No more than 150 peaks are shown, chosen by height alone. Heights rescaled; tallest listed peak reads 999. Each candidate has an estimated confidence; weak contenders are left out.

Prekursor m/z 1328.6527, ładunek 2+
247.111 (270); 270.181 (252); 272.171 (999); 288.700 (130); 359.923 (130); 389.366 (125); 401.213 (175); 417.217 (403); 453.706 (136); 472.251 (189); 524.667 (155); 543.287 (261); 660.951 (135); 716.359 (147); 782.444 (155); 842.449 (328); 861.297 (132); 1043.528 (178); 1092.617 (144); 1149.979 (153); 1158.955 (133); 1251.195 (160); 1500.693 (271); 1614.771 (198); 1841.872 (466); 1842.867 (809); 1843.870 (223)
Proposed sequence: AVVM(ox)IGEVGGNLEEEAAEWLAAEPR
Confidence: 99%
Theoretical neutral mass: 2655.2850 Da | Bond coverage: 12 of 24 | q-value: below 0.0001 | Taxon: Chlorobaculum tepidum | Precursor neutral mass: 2655.291 Da
Peak annotations:
- 247.111: internal VM(ox)
- 270.181: b3+
- 272.171: y2+
- 401.213: y3+
- 417.217: b4+
- 472.251: y4+
- 543.287: y5+
- 716.359: b7+
- 842.449: y7+
- 1043.528: b11+
- 1500.693: y13+
- 1614.771: b16+
- 1841.872: y17+
- 1842.867: y17+ M+1
- 1843.870: y17+ M+2

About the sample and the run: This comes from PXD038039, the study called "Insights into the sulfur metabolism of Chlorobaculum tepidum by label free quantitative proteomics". The origin of the sample is Chlorobaculum tepidum TLS. Sample conditions: material: whole cell lysate; time: 20 hours post incubation. Digestion was done with trypsin. The method of fragmentation was HCD.